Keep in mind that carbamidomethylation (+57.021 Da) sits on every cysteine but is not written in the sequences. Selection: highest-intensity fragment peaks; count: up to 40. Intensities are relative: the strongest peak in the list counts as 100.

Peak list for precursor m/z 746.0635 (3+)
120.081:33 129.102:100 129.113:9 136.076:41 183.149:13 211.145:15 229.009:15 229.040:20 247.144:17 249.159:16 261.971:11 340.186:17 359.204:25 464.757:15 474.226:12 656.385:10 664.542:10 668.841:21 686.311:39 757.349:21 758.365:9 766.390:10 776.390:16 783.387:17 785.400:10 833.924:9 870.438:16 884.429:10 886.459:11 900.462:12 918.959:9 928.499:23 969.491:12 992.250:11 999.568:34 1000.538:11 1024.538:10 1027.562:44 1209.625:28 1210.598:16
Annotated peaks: 359.204 [y3]; 474.226 [y4]; 686.311 [y6]; 757.349 [y7]; 870.438 [y8]; 1209.625 [y11]; 656.385 [b5]; 928.499 [b8]; 464.757 [b8 2+]; 1027.562 [b9]; 129.113 [a1]; 999.568 [a9]; 340.186 [internal-PIE]
Match: RISWLTNGVPIEIAPDDPSR
Certainty: very likely, 90%
Monoisotopic mass: 2235.1648 Da
Precursor mass error: +1.7 ppm
Matched intensity: 38%
Bond coverage: 8 of 19
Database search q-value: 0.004

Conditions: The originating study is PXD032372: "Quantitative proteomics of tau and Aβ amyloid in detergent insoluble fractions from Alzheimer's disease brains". Taxonomy: Homo sapiens. The sample: material: frontal cortex; clinical group: Alzheimer's disease. Proteins were digested with Lys-N. Recorded with HCD fragmentation (instrument: Orbitrap Eclipse).